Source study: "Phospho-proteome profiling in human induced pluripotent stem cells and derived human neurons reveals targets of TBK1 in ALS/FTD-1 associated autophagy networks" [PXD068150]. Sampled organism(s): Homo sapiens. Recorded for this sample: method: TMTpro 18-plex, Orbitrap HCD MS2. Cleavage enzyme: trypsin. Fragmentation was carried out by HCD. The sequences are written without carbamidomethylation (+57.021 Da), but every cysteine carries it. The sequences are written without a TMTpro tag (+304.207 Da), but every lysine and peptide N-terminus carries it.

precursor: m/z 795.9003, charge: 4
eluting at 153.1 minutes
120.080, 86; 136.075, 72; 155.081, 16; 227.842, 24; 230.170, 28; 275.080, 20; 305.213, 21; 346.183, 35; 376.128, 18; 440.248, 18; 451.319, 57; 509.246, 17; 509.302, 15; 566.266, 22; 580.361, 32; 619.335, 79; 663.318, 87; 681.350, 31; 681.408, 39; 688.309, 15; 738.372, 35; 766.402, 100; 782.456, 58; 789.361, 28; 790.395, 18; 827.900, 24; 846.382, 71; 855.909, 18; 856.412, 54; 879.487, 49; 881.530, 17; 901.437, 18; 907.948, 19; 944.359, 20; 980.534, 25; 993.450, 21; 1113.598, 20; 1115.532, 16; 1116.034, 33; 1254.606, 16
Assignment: NAEFLTCNIPTSNASNNM(ox)VTTEK (fairly confident)
PTMs: oxidation on M18; Explained intensity: 44%; Bond coverage: 10 of 22; Protein: Double-stranded RNA-specific adenosine deaminase (ADAR, P55265); Location: 386-408; Species: Homo sapiens; Neutral mass: 3179.572 Da
Identified fragments:
| m/z | ion |
|---|---|
| 451.319 | y1 |
| 580.361 | y2 |
| 681.408 | y3 |
| 782.456 | y4 |
| 881.530 | y5 |
| 619.335 | b3 |
| 766.402 | b4 |
| 879.487 | b5 |
| 980.534 | b6 |
| 1254.606 | b8 |
| 275.080 | int CN |
| 376.128 | int TCN |
| 120.080 | F immonium |
| 305.213 | tag ion |